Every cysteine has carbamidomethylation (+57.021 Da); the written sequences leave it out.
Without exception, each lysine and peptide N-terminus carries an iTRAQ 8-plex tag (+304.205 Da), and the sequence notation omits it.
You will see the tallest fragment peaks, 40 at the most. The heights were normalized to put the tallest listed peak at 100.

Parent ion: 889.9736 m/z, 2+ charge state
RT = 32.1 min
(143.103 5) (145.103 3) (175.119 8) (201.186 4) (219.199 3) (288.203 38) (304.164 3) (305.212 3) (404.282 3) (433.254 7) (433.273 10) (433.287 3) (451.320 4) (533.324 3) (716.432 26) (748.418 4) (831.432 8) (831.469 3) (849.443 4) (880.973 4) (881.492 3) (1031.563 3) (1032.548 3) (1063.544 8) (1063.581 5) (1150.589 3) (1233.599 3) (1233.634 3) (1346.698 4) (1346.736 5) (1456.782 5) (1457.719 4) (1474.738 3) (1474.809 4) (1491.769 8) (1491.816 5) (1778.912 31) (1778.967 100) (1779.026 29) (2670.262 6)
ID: QLSDTVN(deam)SLLDLR
Confidence in the match: 99%
Next best: n/a
Mods: deamidation on N7; Molecular formula: C69[13C]7H131N20[15N]O27; Calculated mass: 1777.9728 Da; Mass error: -22.6 ppm; Neutral mass: 1777.933 Da
Explained peaks: 175.12 y1, 288.20 y2, 716.43 y6, 831.47 y7, 1031.56 y9, 1233.63 y11, 1346.70 y12, 433.27 b1, 748.42 b4, 849.44 b5, 1063.54 b7, 1150.59 b8, 1491.77 b11, 1474.74 b11-NH3, 880.97 precursor-H2O++, 881.49 precursor-NH3++, 1778.97 precursor, 305.21 cleaved tag

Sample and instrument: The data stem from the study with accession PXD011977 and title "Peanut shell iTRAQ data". The biological source of the sample is Arachis hypogaea. The sample: run type: fraction series; material: shell; extract: high-pH reversed-phase peptide fraction; itraq channels: mixed treatment conditions. Digestion protease: trypsin. Mass spectrometer used: TripleTOF 5600.